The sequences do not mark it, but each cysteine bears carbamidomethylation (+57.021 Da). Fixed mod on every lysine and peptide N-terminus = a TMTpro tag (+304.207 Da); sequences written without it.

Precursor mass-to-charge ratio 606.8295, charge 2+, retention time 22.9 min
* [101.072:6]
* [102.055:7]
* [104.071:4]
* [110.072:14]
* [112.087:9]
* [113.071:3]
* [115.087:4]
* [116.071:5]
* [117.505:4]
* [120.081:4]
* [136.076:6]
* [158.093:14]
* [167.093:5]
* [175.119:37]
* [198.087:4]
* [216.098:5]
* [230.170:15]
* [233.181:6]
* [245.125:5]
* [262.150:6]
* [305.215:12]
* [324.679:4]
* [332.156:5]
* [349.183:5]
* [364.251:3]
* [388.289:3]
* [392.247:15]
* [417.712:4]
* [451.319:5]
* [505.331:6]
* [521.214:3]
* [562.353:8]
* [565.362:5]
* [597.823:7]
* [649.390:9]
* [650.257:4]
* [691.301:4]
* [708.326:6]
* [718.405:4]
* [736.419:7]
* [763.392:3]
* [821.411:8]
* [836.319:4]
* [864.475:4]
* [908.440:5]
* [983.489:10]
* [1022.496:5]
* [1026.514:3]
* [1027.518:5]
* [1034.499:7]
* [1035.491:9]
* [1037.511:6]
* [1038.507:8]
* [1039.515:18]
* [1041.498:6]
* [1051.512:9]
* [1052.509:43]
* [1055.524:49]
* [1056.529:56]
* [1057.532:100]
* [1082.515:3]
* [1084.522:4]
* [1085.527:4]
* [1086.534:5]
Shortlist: {"SLGSSQSSR": 0.99}
Monoisotopic mass: 1211.6431 Da
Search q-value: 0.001
From protein: Isoform 5 of Calpastatin (CAST, P20810-5)
Neutral mass: 1211.644 Da
Peptide ends: one end was not made by the enzyme
Matched peaks:
* 101.072 = immonium Q
* 112.087 = immonium R-NH3
* 158.093 = y1-NH3
* 175.119 = y1
* 245.125 = y2-NH3
* 262.150 = y2
* 305.215 = whole tag
* 332.156 = y3-NH3
* 349.183 = y3
* 364.251 = a1
* 392.247 = b1
* 505.331 = b2
* 562.353 = b3
* 597.823 = parent-H2O++
* 649.390 = b4
* 691.301 = y7-NH3
* 708.326 = y7
* 718.405 = b5-H2O
* 736.419 = b5
* 821.411 = y8
* 864.475 = b6

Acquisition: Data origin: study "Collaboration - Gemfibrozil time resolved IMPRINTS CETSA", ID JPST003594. The sample was prepared from Homo sapiens. Experimental condition: strain: PC3; fraction: 7. Digestion protease: trypsin. How were the spectra acquired? On Q Exactive, using HCD.